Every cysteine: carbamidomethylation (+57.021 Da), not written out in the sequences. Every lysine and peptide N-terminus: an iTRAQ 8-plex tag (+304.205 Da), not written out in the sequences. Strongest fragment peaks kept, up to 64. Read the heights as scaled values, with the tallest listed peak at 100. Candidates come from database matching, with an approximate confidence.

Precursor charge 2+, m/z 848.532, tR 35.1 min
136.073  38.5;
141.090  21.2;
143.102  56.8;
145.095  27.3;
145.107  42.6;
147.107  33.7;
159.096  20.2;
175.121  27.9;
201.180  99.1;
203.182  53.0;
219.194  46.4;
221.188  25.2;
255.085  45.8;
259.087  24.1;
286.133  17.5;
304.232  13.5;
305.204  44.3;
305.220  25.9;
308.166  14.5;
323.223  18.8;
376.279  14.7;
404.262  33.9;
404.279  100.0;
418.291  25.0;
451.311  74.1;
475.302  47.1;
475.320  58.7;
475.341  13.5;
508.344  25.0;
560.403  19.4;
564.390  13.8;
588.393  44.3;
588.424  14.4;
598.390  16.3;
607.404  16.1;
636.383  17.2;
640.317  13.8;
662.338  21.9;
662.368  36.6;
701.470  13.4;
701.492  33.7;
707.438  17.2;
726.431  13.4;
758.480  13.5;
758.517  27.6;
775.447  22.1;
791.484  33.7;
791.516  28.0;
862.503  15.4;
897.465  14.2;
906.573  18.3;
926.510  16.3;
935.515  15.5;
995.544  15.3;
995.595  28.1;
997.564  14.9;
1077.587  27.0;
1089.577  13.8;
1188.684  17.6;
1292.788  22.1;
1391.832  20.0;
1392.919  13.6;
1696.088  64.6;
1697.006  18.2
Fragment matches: y1 = 451.31 | y2 = 508.34 | y3 = 607.40 | y5 = 791.48 | y7 = 995.60 | y10 = 1292.79 | b1 = 404.28 | b2 = 475.32 | b3 = 588.39 | b4 = 701.49 | b5 = 758.52 | a1 = 376.28 | a3 = 560.40
Match: VALIGFPSVGK
Probability correct: 99%
Next best: -
Intensity explained: 27% | Measured neutral mass: 1695.049 Da | Order not shown by the fragments: P7-S8

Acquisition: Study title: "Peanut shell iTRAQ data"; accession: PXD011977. Material from Arachis hypogaea was analysed. Sample details: run type: fraction series; material: shell; extract: high-pH reversed-phase peptide fraction; itraq channels: mixed treatment conditions. Proteins were subjected to digestion with trypsin. The experiment used TripleTOF 5600 as its mass spectrometer.